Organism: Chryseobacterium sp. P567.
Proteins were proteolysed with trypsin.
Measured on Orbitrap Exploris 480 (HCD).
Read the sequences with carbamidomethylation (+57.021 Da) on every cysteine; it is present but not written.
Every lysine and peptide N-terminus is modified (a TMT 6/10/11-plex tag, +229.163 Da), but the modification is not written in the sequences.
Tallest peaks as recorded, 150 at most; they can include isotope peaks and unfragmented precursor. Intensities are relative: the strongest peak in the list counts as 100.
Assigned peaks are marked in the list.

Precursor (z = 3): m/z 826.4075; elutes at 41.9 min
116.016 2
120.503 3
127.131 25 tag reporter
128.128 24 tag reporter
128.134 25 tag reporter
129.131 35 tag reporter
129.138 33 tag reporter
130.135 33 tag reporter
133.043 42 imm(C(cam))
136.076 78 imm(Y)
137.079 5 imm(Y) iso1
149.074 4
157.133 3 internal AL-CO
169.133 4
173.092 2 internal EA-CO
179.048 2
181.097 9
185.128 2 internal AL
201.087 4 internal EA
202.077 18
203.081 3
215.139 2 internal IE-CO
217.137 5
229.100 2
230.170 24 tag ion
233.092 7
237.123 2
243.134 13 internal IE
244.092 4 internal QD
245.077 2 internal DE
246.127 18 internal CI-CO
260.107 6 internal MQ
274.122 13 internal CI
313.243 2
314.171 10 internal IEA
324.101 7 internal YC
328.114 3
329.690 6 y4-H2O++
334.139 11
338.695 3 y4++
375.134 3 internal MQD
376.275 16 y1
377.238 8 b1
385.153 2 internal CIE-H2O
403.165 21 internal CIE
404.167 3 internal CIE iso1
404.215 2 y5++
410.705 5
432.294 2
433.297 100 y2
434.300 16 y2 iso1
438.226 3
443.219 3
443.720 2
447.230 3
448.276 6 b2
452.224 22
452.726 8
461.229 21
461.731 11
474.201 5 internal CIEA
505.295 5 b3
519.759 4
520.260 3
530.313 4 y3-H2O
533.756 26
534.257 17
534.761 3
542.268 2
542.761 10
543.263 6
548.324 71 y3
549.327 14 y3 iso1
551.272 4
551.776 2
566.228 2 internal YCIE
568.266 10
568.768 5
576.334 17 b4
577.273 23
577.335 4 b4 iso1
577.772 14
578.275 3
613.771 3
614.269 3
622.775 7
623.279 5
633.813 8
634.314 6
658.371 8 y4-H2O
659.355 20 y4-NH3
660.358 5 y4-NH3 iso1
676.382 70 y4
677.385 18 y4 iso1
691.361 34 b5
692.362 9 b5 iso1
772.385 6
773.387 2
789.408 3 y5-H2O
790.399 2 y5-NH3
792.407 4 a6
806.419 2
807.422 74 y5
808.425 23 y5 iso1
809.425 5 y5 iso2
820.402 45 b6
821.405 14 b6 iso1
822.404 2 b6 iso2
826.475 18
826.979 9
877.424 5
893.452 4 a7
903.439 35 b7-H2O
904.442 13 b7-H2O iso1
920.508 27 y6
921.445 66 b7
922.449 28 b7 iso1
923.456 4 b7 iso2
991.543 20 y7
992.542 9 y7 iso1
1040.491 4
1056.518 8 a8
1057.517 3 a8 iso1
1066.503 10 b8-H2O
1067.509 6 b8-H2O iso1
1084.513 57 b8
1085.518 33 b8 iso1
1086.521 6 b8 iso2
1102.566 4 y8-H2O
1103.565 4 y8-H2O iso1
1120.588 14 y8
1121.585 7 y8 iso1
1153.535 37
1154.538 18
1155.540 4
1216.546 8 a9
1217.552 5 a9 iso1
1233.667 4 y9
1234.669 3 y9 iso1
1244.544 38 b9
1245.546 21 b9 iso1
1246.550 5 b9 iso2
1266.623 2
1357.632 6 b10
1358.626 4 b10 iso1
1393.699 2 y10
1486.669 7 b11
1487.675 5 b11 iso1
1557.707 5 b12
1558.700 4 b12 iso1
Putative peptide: FAGADETYCIEALMQDGK, 99%
Modified residues: only the fixed ones | Elemental formula: C102[13C]8H171N23[15N]2O35S2 | Monoisotopic mass: 2476.2020 Da | Error: -0.5 ppm | Share of listed intensity explained: 78% | Cleavages seen: 17 of 17 | Stretches of unproven order: none